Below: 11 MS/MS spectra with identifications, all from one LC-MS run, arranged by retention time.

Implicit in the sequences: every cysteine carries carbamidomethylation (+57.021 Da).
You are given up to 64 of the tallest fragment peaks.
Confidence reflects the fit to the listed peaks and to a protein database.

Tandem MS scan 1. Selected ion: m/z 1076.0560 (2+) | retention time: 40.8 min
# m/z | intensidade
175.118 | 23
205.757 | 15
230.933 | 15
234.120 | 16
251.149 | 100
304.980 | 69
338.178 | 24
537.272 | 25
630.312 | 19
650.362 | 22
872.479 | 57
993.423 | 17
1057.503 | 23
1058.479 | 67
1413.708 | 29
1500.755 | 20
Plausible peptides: {"LHSAQLSPVDETPATQSQLK via the M+1 peak": "90%"}
Order taken from the database: L1-H2, A4-Q5, P8-T12, P13-K20
Peaks accounted for: 251.149 is b(2); 338.178 is b(3); 537.272 is b(5); 650.362 is b(6); 872.479 is y(8); 1413.708 is y(13); 1500.755 is y(14)

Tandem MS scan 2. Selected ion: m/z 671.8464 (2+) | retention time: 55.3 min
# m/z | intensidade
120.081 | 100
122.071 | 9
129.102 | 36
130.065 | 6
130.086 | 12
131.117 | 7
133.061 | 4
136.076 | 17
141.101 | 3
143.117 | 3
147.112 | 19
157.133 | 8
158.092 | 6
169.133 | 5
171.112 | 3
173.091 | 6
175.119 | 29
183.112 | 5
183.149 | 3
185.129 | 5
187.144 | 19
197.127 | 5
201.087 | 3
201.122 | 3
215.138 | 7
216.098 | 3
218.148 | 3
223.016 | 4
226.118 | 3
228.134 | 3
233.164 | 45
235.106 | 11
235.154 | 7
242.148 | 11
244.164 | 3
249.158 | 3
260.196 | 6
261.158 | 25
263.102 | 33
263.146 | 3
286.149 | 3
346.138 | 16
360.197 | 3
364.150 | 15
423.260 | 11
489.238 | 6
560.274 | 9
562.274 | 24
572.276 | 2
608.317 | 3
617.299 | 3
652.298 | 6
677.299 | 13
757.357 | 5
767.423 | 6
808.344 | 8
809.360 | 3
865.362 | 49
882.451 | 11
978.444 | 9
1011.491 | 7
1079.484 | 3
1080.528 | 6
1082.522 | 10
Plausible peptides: {"FLAEN[Deamidated]SASVYIK": "99%"}
Order taken from the database: F1-L2, S6-V9
Peaks accounted for: 120.081 is Imm-F; 129.102 is y(1)-H2O; 130.086 is y(1)-NH3; 136.076 is Imm-Y; 147.112 is y(1); 233.164 is a(2); 260.196 is y(2); 261.158 is b(2); 423.260 is y(3); 767.423 is y(7); 882.451 is y(8); 1011.491 is y(9); 1082.522 is y(10)

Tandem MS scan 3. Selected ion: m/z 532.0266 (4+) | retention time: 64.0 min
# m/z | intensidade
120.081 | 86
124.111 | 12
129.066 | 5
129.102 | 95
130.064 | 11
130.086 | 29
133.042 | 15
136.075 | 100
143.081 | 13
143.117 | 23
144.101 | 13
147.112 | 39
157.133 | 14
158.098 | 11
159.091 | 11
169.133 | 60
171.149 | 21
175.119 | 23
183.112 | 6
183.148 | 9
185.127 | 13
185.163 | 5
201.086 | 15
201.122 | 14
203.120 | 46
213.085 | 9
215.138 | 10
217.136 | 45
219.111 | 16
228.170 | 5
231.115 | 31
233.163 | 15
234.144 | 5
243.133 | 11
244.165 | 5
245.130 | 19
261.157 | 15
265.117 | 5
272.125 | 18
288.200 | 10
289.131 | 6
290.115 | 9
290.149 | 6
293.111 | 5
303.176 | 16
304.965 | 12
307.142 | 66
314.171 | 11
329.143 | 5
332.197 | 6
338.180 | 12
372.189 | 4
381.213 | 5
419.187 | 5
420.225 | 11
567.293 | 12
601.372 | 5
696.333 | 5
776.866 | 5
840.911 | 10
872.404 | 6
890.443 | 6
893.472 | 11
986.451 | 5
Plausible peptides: {"IMVVKDVEREDIEFICK via the M+2 peak": "99%"}
Order taken from the database: I1-M2, D6-I12
Peaks accounted for: 120.081 is Imm-F; 129.102 is y(1)-H2O; 130.086 is y(1)-NH3; 133.042 is Imm-C(cam); 147.112 is y(1); 217.136 is a(2); 245.130 is b(2); 289.131 is y(2)-H2O; 290.115 is y(2)-NH3; 307.142 is y(2); 420.225 is y(3); 567.293 is y(4); 696.333 is y(5); 776.866 is y(12)²⁺; 840.911 is y(13)²⁺; 890.443 is y(14)²⁺

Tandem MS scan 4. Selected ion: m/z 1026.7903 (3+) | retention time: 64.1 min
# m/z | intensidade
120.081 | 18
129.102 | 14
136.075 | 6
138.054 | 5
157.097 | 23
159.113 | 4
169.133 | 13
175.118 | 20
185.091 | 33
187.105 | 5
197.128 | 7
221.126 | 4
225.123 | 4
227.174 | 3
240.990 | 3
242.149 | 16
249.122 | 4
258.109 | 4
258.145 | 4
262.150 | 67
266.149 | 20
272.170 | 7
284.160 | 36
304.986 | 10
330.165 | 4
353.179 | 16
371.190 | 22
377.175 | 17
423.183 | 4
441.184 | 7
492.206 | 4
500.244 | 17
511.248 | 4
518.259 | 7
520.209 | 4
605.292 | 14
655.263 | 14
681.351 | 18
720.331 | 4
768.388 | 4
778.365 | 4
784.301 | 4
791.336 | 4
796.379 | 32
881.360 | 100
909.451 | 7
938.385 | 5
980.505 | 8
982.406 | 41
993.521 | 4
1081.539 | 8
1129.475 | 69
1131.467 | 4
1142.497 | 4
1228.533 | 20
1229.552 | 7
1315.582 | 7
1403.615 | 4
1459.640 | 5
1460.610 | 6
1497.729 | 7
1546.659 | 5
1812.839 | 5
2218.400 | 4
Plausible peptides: {"SPVSFSPTDHSLSTSSGSSVFTPEYDDSR via the M+2 peak": "99%"}
Order taken from the database: S1-P2, P7-S11, L12-S15, G17-S18
Peaks accounted for: 120.081 is Imm-F; 136.075 is Imm-Y; 157.097 is a(2); 159.113 is internal-VS-CO; 169.133 is internal-PV-CO; 175.118 is y(1); 185.091 is b(2); 187.105 is internal-VS; 197.128 is internal-PV; 221.126 is internal-FT-CO; 249.122 is internal-FT; 262.150 is y(2); 266.149 is b(3)-H2O; 284.160 is b(3); 353.179 is b(4)-H2O; 371.190 is b(4); 377.175 is y(3); 441.184 is y(7)²⁺; 492.206 is y(4); 500.244 is b(5)-H2O; 518.259 is b(5); 605.292 is b(6); 655.263 is y(5); 784.301 is y(6); 881.360 is y(7); 982.406 is y(8); 1129.475 is y(9); 1142.497 is b(11); 1228.533 is y(10); 1315.582 is y(11); 1459.640 is y(13); 1546.659 is y(14)

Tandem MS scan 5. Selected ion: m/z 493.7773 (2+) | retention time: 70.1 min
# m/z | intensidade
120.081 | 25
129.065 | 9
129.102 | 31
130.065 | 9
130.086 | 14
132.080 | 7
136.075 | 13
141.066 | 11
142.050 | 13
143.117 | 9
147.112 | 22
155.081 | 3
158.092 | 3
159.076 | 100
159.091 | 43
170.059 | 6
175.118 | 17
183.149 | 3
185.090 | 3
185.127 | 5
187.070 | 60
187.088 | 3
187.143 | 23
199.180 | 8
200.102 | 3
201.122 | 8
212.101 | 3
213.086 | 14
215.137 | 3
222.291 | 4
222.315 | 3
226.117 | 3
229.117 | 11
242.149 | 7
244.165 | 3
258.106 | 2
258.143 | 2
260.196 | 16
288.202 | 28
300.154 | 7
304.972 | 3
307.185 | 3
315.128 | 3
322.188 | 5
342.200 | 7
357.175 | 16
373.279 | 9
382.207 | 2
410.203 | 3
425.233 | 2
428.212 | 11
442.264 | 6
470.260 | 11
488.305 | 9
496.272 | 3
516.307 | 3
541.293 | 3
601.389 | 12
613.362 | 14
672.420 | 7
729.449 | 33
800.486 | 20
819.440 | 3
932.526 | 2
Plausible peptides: {"N[Deamidated]AAGALDLLK": "98%"}
Order taken from the database: N1-A2
Peaks accounted for: 129.065 is internal-AG; 129.102 is y(1)-H2O; 130.086 is y(1)-NH3; 147.112 is y(1); 159.076 is a(2); 185.127 is internal-AL; 187.070 is b(2); 200.102 is internal-AAG; 201.122 is internal-LD-CO; 229.117 is internal-LD; 242.149 is internal-GAL; 258.106 is b(3); 260.196 is y(2); 300.154 is internal-ALD; 315.128 is b(4); 342.200 is internal-LDL; 357.175 is internal-GALD; 373.279 is y(3); 488.305 is y(4); 601.389 is y(5); 672.420 is y(6); 729.449 is y(7); 800.486 is y(8)

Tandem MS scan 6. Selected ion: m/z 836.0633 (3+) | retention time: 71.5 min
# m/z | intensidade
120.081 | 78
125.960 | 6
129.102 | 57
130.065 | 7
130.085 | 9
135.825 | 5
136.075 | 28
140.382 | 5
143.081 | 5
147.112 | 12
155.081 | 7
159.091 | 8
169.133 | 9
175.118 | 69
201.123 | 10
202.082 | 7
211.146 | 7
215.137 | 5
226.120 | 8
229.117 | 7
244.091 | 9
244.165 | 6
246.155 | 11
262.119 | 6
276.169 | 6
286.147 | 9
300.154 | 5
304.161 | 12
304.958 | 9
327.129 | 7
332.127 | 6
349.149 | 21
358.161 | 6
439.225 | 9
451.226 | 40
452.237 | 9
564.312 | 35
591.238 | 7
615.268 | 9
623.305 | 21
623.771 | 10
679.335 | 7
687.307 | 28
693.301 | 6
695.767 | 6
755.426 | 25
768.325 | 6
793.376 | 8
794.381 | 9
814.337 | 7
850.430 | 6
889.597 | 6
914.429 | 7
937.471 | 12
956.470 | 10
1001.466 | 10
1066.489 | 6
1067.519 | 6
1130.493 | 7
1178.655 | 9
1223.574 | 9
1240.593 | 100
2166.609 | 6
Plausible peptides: {"KLEDLGVFNETEESNLTM[Oxidation]YTR via the M+1 peak": "90%"}
Order taken from the database: K1-V7, F8-E12, N15-L16, T17-M18
Peaks accounted for: 120.081 is Imm-F; 136.075 is Imm-Y; 175.118 is y(1); 276.169 is y(2); 304.161 is internal-GVF; 358.161 is internal-LED; 439.225 is y(3); 679.335 is b(12)-H2O²⁺; 687.307 is y(5); 755.426 is b(7); 850.430 is y(7)-CH4SO; 914.429 is y(7); 937.471 is y(8)-CH4SO; 1001.466 is y(8); 1130.493 is y(9)

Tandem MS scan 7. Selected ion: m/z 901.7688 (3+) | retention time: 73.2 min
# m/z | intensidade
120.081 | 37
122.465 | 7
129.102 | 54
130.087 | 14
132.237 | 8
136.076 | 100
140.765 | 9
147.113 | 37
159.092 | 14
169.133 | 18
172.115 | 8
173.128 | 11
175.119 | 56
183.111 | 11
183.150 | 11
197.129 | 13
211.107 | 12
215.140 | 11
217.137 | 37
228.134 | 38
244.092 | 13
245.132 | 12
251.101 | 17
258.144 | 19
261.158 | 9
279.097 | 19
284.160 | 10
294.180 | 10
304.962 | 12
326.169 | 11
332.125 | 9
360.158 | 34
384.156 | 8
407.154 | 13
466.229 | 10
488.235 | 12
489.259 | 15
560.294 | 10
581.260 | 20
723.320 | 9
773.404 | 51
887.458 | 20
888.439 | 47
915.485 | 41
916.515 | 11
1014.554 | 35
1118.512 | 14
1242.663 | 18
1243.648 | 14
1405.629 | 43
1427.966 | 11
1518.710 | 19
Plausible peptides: {"YDQSAVVATLHLSEATEN[Deamidated]NVAWQR": "85%", "something unlisted": "15%"}
Order taken from the database: Y1-D2, S4-H11, S13-A15, T16-E17, N19-V20, W22-Q23
Peaks accounted for: 136.076 is Imm-Y; 159.092 is Imm-W; 175.119 is y(1); 245.132 is y(3)²⁺; 251.101 is a(2); 258.144 is internal-SAV; 279.097 is b(2); 407.154 is b(3); 489.259 is y(3); 560.294 is y(4); 773.404 is y(6); 888.439 is y(7); 1118.512 is y(9); 1405.629 is y(12); 1518.710 is y(13)

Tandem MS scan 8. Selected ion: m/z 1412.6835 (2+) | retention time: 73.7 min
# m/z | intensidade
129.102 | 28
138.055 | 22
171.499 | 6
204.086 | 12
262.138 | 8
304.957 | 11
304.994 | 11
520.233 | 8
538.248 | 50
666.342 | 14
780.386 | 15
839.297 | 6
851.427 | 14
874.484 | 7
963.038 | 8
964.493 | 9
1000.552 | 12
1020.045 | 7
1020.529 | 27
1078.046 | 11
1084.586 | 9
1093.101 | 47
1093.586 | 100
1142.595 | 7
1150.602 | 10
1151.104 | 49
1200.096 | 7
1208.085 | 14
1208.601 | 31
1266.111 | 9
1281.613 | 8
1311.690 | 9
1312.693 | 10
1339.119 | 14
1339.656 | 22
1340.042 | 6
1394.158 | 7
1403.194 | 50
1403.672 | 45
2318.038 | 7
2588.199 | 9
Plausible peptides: {"EYDDN[Deamidated]GEGITIFRPLHLANKFEDK via the M+2 peak": "90%"}
Order taken from the database: E1-D4, G6-R13, P14-H16, F21-E22, D23-K24
Peaks accounted for: 129.102 is y(1)-H2O; 262.138 is y(2); 520.233 is y(4)-H2O; 538.248 is y(4); 666.342 is y(5); 780.386 is y(6); 851.427 is y(7); 963.038 is y(16)-NH3²⁺; 964.493 is y(8); 1084.586 is y(19)-NH3²⁺; 1093.101 is y(19)²⁺; 1150.602 is y(20)²⁺; 1151.104 is y(20)²⁺ isotope; 1208.085 is b(21)-NH3²⁺; 1311.690 is y(11); 1312.693 is y(11) isotope; 1403.194 is precursor-NH3²⁺

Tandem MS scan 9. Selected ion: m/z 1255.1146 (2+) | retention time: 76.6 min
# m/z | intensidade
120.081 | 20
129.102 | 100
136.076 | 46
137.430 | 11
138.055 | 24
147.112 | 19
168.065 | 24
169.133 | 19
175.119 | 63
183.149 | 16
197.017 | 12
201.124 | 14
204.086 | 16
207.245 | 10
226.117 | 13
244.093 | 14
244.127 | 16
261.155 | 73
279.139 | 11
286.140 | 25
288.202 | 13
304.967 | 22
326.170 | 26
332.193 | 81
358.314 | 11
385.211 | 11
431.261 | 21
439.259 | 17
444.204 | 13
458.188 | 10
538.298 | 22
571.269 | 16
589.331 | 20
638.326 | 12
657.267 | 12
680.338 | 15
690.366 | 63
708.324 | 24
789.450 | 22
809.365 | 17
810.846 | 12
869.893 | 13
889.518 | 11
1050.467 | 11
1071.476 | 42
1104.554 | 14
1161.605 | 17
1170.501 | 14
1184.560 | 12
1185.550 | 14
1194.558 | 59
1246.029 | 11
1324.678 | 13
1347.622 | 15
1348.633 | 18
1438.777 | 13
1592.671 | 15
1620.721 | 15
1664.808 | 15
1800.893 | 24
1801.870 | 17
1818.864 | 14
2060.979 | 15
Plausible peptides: {"SASDPIHTFDLYGSEVVTGTVANK via the M+1 peak": "99%"}
Order taken from the database: S1-P5, F9-D10, G13-E15, G19-T20
Peaks accounted for: 120.081 is Imm-F; 129.102 is y(1)-H2O; 136.076 is Imm-Y; 147.112 is y(1); 201.124 is internal-VT; 244.127 is y(2)-NH3; 261.155 is y(2); 326.170 is internal-DPI; 332.193 is y(3); 431.261 is y(4); 458.188 is b(5); 571.269 is b(6); 589.331 is y(6); 680.338 is a(7); 690.366 is y(7); 708.324 is b(7); 789.450 is y(8); 809.365 is b(8); 1071.476 is b(10); 1161.605 is y(12); 1184.560 is b(11); 1324.678 is y(13); 1347.622 is b(12); 1348.633 is b(12) isotope; 1620.721 is b(15); 1800.893 is y(17); 1818.864 is b(17)

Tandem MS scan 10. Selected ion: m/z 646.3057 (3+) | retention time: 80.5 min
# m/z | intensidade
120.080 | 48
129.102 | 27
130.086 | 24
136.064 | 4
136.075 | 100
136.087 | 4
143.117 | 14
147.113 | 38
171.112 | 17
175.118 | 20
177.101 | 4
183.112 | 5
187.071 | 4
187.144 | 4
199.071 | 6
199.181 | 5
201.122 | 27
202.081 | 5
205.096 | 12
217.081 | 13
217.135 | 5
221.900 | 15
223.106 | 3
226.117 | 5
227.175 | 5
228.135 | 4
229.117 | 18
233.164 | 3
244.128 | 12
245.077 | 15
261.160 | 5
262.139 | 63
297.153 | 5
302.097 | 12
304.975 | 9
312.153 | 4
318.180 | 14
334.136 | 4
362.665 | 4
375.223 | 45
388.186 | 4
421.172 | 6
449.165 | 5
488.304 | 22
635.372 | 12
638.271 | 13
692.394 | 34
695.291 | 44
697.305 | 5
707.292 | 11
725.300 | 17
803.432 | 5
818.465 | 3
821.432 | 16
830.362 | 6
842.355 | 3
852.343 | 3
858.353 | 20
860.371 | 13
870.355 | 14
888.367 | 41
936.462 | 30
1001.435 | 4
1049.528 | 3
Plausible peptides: {"LGGSLADSYLDEGFLLDK, carrying an aluminium ion in place of three protons (+23.958 Da) at an undetermined site": "90%"}
Peaks accounted for: 120.080 is Imm-F; 129.102 is y(1)-H2O; 130.086 is y(1)-NH3; 136.075 is Imm-Y; 143.117 is a(2); 147.113 is y(1); 171.112 is b(2); 177.101 is internal-GF-CO; 183.112 is internal-SL-H2O; 187.071 is internal-EG; 199.181 is internal-LL-CO; 201.122 is internal-SL; 202.081 is internal-GGS; 205.096 is internal-GF; 217.081 is internal-DE-CO; 227.175 is internal-LL; 228.135 is b(3); 229.117 is internal-LD; 233.164 is internal-FL-CO; 244.128 is y(2)-H2O; 245.077 is internal-DE; 261.160 is internal-FL; 262.139 is y(2); 297.153 is b(4)-H2O; 302.097 is internal-DEG; 318.180 is internal-GFL; 334.136 is internal-EGF; 375.223 is y(3); 449.165 is internal-DEGF; 488.304 is y(4); 635.372 is y(5); 638.271 is b(7); 692.394 is y(6); 697.305 is a(8); 707.292 is b(8)-H2O; 725.300 is b(8); 803.432 is y(7)-H2O; 821.432 is y(7); 860.371 is a(9); 870.355 is b(9)-H2O; 888.367 is b(9); 936.462 is y(8); 1001.435 is b(10)

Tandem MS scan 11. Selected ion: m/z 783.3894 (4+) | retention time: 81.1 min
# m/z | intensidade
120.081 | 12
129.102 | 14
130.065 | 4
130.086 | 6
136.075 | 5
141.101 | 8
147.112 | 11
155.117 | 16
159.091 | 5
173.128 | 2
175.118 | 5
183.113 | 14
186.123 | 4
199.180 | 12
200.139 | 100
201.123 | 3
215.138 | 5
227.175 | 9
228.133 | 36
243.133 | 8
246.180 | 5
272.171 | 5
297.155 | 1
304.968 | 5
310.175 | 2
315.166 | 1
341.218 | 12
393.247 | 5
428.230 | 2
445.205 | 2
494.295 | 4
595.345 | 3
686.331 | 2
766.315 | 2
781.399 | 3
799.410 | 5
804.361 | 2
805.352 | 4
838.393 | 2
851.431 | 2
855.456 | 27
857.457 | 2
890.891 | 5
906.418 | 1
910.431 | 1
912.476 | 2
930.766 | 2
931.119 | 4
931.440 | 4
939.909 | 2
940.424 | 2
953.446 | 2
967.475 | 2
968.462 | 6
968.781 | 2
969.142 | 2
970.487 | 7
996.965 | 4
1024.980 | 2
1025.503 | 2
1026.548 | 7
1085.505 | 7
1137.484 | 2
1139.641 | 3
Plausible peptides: {"NIILEEGKEILVGDVGQTVDDPYTTFVK, carrying a calcium ion in place of two protons (+37.947 Da) at an undetermined site": "90%"}
Peaks accounted for: 120.081 is Imm-F; 129.102 is y(1)-H2O; 130.086 is y(1)-NH3; 136.075 is Imm-Y; 147.112 is y(1); 173.128 is internal-TV-CO; 183.113 is internal-TV-H2O; 186.123 is internal-GK; 199.180 is internal-II-CO; 200.139 is a(2); 201.123 is internal-TV; 215.138 is internal-LE-CO; 227.175 is internal-II; 228.133 is b(2); 243.133 is internal-LE; 246.180 is y(2); 297.155 is internal-EGK-H2O; 315.166 is internal-EGK; 341.218 is b(3); 393.247 is y(3); 428.230 is y(7)²⁺; 494.295 is y(4); 595.345 is y(5); 781.399 is b(14)²⁺; 855.456 is y(7); 930.766 is y(25)³⁺; 939.909 is y(17)²⁺; 953.446 is y(8)-NH3; 968.462 is y(26)³⁺; 970.487 is y(8); 1026.548 is b(9); 1085.505 is y(9); 1139.641 is b(10)

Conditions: Sample: Mus musculus. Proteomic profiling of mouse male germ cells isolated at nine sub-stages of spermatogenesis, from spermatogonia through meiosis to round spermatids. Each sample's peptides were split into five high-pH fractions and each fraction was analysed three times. Sample details: material: male germ cells; fraction: fraction 2. Protease: trypsin. Fragmentation: HCD; instrument: Q Exactive HF.